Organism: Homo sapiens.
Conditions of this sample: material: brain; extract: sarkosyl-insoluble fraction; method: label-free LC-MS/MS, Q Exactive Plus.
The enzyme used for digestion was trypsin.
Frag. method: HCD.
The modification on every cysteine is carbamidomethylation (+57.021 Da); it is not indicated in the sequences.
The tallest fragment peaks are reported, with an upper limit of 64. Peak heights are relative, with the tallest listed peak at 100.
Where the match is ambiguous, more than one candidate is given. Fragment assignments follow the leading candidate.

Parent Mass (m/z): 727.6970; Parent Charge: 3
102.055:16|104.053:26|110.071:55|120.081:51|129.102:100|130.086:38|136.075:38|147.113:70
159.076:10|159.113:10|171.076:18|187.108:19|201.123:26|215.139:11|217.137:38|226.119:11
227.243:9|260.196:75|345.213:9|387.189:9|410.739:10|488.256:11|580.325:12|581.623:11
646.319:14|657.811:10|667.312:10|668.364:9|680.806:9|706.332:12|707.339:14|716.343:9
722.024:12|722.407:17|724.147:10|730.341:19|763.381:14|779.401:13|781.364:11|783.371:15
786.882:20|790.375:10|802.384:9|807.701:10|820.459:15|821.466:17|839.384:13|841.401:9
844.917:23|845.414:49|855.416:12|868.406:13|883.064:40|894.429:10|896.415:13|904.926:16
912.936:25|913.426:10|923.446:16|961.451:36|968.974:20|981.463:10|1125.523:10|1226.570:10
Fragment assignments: 102.055 = immonium E | 104.053 = immonium M | 110.071 = immonium H | 120.081 = immonium F | 129.102 = y1-H2O | 130.086 = y1-NH3 | 136.075 = immonium Y | 147.113 = y1 | 217.137 = a2 | 260.196 = y2 | 488.256 = b4 | 646.319 = y16+++ | 680.806 = b11++ | 722.024 = p-NH3+++ | 722.407 = y6 | 730.341 = b12++ | 783.371 = y13++ | 786.882 = b13++ | 821.466 = y7 | 868.406 = b14++ | 896.415 = y15-NH3++ | 904.926 = y15++ | 961.451 = b16++ | 968.974 = y16++
Proposed peptides:
1) MLKDKFNECGHVLYADIK - 99%
Mods: only the fixed ones
Chemical formula: C97H153N25O28S2
Observed mass: 2180.069 Da
Order not shown by the fragments: M1-L2, F6-H11, A15-D16